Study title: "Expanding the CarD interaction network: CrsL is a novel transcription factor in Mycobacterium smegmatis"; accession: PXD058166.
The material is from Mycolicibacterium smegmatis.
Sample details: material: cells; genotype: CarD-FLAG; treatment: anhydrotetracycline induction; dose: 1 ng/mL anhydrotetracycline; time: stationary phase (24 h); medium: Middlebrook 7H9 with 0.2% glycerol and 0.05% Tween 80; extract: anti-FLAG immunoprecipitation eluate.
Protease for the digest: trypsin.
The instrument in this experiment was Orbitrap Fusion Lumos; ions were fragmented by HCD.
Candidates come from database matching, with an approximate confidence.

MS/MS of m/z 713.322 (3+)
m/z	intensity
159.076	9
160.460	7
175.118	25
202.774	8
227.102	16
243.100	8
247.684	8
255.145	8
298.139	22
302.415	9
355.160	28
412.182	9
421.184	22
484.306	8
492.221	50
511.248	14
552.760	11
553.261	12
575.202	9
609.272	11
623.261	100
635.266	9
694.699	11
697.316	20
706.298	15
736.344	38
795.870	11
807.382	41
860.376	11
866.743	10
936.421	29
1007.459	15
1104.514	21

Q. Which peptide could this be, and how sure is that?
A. DAPEQGVYSSPAEAIMAMDR
Confidence in the match: 0.99

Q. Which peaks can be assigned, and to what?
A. 159.076 (a2), 175.118 (y1), 227.102 (internal-PE), 298.139 (internal-APE), 355.160 (internal-PEQ), 412.182 (internal-PEQG), 421.184 (y3), 492.221 (y4), 511.248 (internal-PEQGV), 552.760 (y10^2), 553.261 (y10^2+i), 623.261 (y5), 697.316 (b7), 736.344 (y6), 807.382 (y7), 860.376 (b8), 936.421 (y8), 1007.459 (y9), 1104.514 (y10)

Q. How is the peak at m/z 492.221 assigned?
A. m/z 492.221 is identified as y4, representing the last 4 residues (AMDR), charge 1+.

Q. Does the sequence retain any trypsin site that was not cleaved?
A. None present.

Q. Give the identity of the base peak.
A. The signal at m/z 623.261 is annotated y5: the last 5 residues (MAMDR), charge 1+.

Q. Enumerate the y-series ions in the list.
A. y1, y3, y4, y5, y6, y7, y8, y9 and y10.